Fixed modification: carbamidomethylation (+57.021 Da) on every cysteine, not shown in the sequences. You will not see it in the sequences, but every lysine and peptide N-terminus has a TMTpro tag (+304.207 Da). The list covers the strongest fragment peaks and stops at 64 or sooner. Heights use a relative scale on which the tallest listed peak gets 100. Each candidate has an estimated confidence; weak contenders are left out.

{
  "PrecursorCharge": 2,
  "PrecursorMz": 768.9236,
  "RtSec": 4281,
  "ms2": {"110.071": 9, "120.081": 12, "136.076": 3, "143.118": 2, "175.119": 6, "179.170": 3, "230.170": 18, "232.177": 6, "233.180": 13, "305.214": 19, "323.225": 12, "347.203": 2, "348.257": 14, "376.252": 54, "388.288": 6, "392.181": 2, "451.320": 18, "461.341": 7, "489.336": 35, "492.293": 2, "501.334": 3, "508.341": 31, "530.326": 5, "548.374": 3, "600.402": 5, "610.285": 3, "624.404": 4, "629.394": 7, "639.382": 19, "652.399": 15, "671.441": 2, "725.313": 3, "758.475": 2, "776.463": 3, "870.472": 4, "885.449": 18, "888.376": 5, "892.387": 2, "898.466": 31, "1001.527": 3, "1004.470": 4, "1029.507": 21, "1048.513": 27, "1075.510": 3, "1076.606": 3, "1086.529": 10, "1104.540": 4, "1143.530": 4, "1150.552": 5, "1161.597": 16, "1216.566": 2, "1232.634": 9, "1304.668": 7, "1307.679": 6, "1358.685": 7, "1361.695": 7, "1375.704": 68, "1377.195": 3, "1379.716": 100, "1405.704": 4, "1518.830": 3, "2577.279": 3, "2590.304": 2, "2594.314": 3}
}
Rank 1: AIYDMMGK, probability 0.99
PTMs: only the fixed ones | Calculated monoisotopic mass: 1535.8337 Da | Intensity explained: 47% | Bond coverage: 6 of 7 | Order not fixed by the main ion series: D4-M5
Assignments: 136.076 is Y immonium; 305.214 is intact tag; 348.257 is a(1); 376.252 is b(1); 392.181 is IYD internal; 451.320 is y(1); 461.341 is a(2); 489.336 is b(2); 508.341 is y(2); 624.404 is a(3); 639.382 is y(3); 652.399 is b(3); 870.472 is a(5); 885.449 is y(5); 898.466 is b(5); 1029.507 is b(6); 1048.513 is y(6); 1086.529 is b(7); 1161.597 is y(7)

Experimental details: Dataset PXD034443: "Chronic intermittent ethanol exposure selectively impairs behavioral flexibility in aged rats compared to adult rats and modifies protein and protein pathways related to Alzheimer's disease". The material is from Rattus norvegicus. Experimental condition: material: hippocampus; time: aged (70 weeks old at start); tmt mix: ethanol gavage and water gavage rats; fraction: 12. Enzymatic digestion was performed using trypsin. The instrument used was Q Exactive HF.